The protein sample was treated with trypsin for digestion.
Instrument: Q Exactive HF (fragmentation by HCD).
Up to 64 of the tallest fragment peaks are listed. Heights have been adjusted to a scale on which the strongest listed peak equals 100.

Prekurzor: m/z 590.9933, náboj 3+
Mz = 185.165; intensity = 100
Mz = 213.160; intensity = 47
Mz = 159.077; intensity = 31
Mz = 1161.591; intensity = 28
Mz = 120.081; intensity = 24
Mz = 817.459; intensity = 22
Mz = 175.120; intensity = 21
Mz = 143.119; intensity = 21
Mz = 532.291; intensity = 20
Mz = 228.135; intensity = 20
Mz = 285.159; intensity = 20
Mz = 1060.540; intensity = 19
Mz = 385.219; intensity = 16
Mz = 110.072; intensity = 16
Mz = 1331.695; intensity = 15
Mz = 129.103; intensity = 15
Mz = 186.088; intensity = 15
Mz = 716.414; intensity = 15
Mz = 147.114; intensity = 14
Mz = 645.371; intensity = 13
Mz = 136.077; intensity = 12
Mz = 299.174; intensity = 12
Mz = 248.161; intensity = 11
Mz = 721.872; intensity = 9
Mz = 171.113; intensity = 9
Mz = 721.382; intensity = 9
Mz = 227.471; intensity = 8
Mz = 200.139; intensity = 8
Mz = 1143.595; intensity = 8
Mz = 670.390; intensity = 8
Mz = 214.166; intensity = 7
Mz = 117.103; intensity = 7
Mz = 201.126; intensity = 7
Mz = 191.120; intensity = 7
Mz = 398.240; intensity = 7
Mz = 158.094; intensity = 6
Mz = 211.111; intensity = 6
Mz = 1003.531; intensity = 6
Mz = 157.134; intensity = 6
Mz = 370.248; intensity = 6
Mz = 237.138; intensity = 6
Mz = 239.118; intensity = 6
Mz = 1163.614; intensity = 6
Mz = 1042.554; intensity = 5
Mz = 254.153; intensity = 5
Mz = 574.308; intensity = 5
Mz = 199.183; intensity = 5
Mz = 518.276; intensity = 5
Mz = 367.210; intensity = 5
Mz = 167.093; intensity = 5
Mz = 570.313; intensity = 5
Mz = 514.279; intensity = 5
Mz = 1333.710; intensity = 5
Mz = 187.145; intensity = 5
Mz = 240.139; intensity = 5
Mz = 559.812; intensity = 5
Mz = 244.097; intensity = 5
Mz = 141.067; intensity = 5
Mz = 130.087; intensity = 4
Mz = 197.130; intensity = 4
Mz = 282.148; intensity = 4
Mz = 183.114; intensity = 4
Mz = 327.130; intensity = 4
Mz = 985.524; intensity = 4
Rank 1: VIVQGITGE(+57.02)TALFHTK
Reliability: 90%
Lower-ranked matches: -
Formula: C80H131N21O24
Calculated monoisotopic mass: 1769.9676 Da
Mass error: -5.4 ppm
Share of listed intensity explained: 74%
Order taken from the database: V1-I2, V3-Q4, G5-I6
Fragment matches:
y1: 147.114
y2: 248.161
y3: 385.219
y4: 532.291
y5: 645.371
y6: 716.414
y7: 817.459
y8: 1003.531
y9: 1060.540
y10: 1161.591
y12: 1331.695
b2: 213.160
y1-18: 129.103
y1-17: 130.087
y3-18: 367.210
y4-18: 514.279
y8-18: 985.524
y10-18: 1143.595
y13-18^2+: 721.382
y13-17^2+: 721.872
a2: 185.165
int. TG-18: 141.067
int. GI-28: 143.119
int. QG-28: 158.094
int. TG: 159.077
int. GI: 171.113
int. QG: 186.088
int. VQ-28: 200.139
int. VQ: 228.135
int. QGI: 299.174
int. IVQG: 398.240
imm. H: 110.072
imm. F: 120.081
b2 iso1: 214.166